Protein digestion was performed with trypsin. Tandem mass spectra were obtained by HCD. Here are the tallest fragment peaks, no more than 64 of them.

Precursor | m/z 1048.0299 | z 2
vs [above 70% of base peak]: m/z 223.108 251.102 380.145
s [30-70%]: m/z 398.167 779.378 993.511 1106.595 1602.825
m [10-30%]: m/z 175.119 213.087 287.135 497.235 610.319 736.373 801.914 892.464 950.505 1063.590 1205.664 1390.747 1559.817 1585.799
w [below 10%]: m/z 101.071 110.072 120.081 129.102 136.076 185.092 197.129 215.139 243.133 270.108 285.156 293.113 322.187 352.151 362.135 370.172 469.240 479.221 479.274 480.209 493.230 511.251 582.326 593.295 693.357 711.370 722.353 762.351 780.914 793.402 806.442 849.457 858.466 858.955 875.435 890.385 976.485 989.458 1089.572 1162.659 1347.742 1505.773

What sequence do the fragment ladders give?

Precursor m/z 1048.0299, charge 2+, neutral mass 2094.045 Da.

The y series is read from the C-terminus and starts from water plus a proton (19.018):
y1 175.119: +156.101 = R
y2 322.187: +147.068 = F
y3 479.274: +157.087 = R(+0.98)
y5 722.353: +243.079 = tentatively D + Q, or E + N, order unknown
y6 779.378: +57.025 = G
y7 892.464: +113.086 = L/I
y8 993.511: +101.047 = T
y9 1106.595: +113.084 = L/I
y10 1205.664: +99.069 = V
y12 1390.747: +185.083 = tentatively A + N, or G + Q, order unknown
y13 1505.773: +115.026 = D
y14 1602.825: +97.052 = P
Difference between MH+ and the last y ion: 492.23 = residues not identified by this step

b series, reading in from the N-terminus, initial value a proton (1.007):
b2 251.102: +250.095 = tentatively S + Y, order unknown
b3 380.145: +129.043 = E
b4 493.230: +113.085 = L/I
b 890.385: +397.155 = residues not identified by this step
b 989.458: +99.073 = V

Putting the steps together: [250.095]ELPD[185.083]VLTLG[243.079]R[+0.9840]FR. This is not a full sequence. L is written for L/I.

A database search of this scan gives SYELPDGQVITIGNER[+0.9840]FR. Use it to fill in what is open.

Gap 250.095 -> SY (250.095)
Gap 185.083 -> GQ (185.080)
Gap 243.079 -> NE (243.086)
The peptide's calculated mass is 2094.038 Da.

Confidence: 90%
Identified fragments: 101.071 = Imm-Q; 120.081 = Imm-F; 136.076 = Imm-Y; 175.119 = y1+; 185.092 = int. PD-CO; 197.129 = int. IT-H2O; 213.087 = int. PD; 215.139 = int. IT; 223.108 = a2+; 243.133 = int. EL; 251.102 = b2+; 270.108 = int. PDG; 285.156 = int. GQV; 287.135 = int. ER[+0.9840]; 293.113 = int. YE; 322.187 = y2+; 352.151 = a3+; 362.135 = b3-H2O+; 380.145 = b3+; 398.167 = int. PDGQ; 479.274 = y3+; 493.230 = b4+; 497.235 = int. PDGQV; 610.319 = int. PDGQVI; 722.353 = y5+; 762.351 = y6-NH3+; 779.378 = y6+; 793.402 = y14-NH3++; 801.914 = y14++; 849.457 = y15-H2O++; 858.466 = y15++; 875.435 = y7-NH3+; 890.385 = b8+; 892.464 = y7+; 976.485 = y8-NH3+; 989.458 = b9+; 993.511 = y8+; 1089.572 = y9-NH3+; 1106.595 = y9+; 1205.664 = y10+; 1390.747 = y12+; 1505.773 = y13+; 1585.799 = y14-NH3+; 1602.825 = y14+